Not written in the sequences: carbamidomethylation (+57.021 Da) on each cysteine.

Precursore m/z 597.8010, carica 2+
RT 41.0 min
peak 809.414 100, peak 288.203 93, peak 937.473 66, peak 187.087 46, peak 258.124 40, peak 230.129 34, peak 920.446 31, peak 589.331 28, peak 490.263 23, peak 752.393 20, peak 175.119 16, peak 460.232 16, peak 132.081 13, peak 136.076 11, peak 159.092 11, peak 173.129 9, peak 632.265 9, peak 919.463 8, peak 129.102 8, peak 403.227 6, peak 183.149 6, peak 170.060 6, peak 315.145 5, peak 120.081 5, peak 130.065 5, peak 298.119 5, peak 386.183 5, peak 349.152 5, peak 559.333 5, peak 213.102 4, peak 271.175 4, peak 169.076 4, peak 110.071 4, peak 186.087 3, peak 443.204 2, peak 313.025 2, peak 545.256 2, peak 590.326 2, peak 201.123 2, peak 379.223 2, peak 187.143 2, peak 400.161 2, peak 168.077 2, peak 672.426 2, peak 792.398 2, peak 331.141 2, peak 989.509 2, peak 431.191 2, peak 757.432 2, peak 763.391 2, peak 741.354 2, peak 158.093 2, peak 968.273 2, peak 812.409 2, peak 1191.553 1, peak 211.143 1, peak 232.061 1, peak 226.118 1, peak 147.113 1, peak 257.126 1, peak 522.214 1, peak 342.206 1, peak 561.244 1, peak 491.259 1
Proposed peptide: AWQGYVSDIR
Confidence: very strong
Molecular formula: C54H79N15O16; Monoisotopic mass: 1193.5829 Da; Source protein: DNA fragmentation factor subunit beta (DFFB, O76075); Residues: 77-86; Species: Homo sapiens; Neutral mass: 1193.587 Da; Order not fixed by the main ion series: A1-W2
Assignments:
175.119	y1+
288.203	y2+
403.227	y3+
490.263	y4+
589.331	y5+
752.393	y6+
809.414	y7+
937.473	y8+
258.124	b2+
386.183	b3+
443.204	b4+
158.093	y1-NH3+
271.175	y2-NH3+
919.463	y8-H2O+
920.446	y8-NH3+
460.232	y8-H2O++
230.129	a2+
186.087	internal QG
315.145	internal WQ
349.152	internal QGY
136.076	immonium Y
159.092	immonium W

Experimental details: The analysed material came from Homo sapiens. MS/MS fragmentation: HCD.